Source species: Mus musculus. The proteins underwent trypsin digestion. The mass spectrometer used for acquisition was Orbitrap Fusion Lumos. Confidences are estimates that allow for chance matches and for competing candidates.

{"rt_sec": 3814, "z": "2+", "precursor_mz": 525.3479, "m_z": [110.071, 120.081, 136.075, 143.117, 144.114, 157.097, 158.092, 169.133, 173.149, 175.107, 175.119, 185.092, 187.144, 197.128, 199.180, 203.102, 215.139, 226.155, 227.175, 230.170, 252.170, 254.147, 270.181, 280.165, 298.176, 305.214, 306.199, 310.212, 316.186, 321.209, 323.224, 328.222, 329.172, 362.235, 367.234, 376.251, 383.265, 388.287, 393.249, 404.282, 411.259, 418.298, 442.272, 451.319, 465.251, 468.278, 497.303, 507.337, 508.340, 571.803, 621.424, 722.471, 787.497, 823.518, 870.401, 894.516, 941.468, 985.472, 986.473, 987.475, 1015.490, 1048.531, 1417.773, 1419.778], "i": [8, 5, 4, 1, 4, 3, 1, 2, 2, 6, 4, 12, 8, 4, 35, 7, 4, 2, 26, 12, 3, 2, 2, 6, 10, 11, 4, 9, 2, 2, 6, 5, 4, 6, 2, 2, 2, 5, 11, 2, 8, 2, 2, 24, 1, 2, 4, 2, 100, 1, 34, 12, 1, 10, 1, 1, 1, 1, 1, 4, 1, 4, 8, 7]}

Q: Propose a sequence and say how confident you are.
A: LLTTIGK[TMTpro]
Estimated probability: 0.95

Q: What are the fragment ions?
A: y2 508.340; a2 199.180; y3 621.424; b2 227.175; y1 451.319; int. TT-18 185.092; y4 722.471; intact tag 305.214; int. LTT-18 298.176; y5 823.518; b3-18 310.212; int. LT-28 187.144; b4-18 411.259; int. TT 203.102; int. TT-28 175.107; b3 328.222; int. LT 215.139; int. LT-18 197.128; int. LTT 316.186